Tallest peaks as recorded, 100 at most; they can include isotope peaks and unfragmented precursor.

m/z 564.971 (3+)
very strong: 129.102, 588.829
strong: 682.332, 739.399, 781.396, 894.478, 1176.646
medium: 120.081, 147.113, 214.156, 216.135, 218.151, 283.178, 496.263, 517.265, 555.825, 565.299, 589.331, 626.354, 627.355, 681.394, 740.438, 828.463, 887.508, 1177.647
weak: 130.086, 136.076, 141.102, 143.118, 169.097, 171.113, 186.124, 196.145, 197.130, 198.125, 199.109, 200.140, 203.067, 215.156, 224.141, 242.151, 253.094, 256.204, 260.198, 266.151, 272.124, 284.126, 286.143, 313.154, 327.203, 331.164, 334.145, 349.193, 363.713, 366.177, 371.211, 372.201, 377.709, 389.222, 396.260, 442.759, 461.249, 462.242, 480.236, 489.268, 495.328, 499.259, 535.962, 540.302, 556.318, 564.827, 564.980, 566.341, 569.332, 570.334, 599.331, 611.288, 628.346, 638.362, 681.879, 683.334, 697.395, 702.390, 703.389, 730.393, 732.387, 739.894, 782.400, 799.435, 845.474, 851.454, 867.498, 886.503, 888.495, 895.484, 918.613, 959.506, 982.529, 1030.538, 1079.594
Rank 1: SKDSVPK(cam)LVADFMAK (confidence 0.90)
Mods: carbamidomethylation on K7
Molecular formula: C75H125N19O23S
Theoretical neutral mass: 1691.8916 Da
Explained intensity: 62%
Protein: Alcohol dehydrogenase 1 (Adh1, P00329)
Location: 325-339
Neutral mass: 1691.891 Da
Stretches of unproven order: none
Identified fragments: 120.081 -> imm F | 129.102 -> y1-18 | 130.086 -> y1-17 | 143.118 -> VA-28 internal | 147.113 -> y1 | 171.113 -> VA internal | 197.130 -> VP internal | 198.125 -> b2-18 | 199.109 -> b2-17 | 200.140 -> y2-18 | 203.067 -> DS internal | 216.135 -> b2 | 218.151 -> y2 | 283.178 -> PK(cam) internal | 286.143 -> VAD internal | 313.154 -> b3-18 | 331.164 -> b3 | 349.193 -> y3 | 396.260 -> PK(cam)L internal | 489.268 -> a5 | 495.328 -> VPK(cam)L internal | 496.263 -> y4 | 499.259 -> b5-18 | 517.265 -> b5 | 535.962 -> y14^3 | 540.302 -> y9^2 | 588.829 -> y10^2 | 589.331 -> y10^2 13C | 599.331 -> b11^2 | 611.288 -> y5 | 638.362 -> y11^2 | 681.394 -> PK(cam)LVAD internal | 681.879 -> y12^2 | 682.332 -> y6 | 683.334 -> y6 13C | 730.393 -> y13-18^2 | 739.399 -> y13^2 | 781.396 -> y7 | 782.400 -> y7 13C | 799.435 -> b7 | 894.478 -> y8 | 895.484 -> y8 13C | 1079.594 -> y9 | 1176.646 -> y10 | 1177.647 -> y10 13C

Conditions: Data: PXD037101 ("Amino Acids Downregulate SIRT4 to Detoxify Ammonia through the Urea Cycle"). The sample was taken from Mus musculus. The study asks how amino acids regulate ammonia removal and shows that SIRT4 removes lysine carbamylation from ornithine transcarbamylase (OTC K307) to inactivate it. These two runs are carbamyl-lysine-enriched peptide analyses of mouse liver, used to screen for carbamylated proteins. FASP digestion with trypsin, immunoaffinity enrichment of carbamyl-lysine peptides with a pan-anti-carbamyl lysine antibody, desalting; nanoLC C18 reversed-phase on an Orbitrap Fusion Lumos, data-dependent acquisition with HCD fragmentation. Sample details: material: liver; extract: carbamyl-lysine peptide immunoenrichment. Peptides were produced with trypsin as the protease. Instrument and fragmentation method: Orbitrap Fusion Lumos, HCD.